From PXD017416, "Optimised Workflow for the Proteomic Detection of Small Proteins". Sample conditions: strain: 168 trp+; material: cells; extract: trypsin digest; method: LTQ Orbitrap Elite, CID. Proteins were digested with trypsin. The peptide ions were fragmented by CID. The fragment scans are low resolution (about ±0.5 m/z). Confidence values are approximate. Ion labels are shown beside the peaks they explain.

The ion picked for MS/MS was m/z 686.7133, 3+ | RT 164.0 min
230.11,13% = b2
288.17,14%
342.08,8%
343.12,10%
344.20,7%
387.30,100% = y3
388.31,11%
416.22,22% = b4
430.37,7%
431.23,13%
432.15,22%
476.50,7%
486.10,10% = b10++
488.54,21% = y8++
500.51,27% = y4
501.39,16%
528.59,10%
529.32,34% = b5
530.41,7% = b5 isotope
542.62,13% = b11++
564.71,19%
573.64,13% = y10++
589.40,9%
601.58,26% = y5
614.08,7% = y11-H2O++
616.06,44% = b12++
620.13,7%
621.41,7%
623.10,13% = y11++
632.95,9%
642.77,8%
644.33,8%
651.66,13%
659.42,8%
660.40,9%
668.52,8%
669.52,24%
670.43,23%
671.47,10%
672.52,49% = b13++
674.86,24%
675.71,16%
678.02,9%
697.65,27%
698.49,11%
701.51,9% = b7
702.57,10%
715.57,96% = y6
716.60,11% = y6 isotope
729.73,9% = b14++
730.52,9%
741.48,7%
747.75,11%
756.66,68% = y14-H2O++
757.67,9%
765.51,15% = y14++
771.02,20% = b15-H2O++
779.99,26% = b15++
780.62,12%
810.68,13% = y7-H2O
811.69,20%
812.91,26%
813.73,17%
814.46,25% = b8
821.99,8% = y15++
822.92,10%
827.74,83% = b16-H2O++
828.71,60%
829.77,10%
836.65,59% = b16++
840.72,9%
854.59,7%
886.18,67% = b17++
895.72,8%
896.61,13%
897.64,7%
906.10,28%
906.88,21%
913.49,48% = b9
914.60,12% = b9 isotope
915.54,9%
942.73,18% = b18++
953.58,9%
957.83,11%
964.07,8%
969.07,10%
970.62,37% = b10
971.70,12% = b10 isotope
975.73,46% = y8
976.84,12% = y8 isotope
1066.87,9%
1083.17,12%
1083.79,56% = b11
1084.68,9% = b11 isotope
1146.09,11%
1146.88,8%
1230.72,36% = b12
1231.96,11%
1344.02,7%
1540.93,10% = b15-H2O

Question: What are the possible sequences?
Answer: NDDALGDLVGLFINTLVLR - 99%

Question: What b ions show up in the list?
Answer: b2, b4, b5, b7, b8, b9, b10, b11, b12, b13, b14, b15, b16, b17 and b18.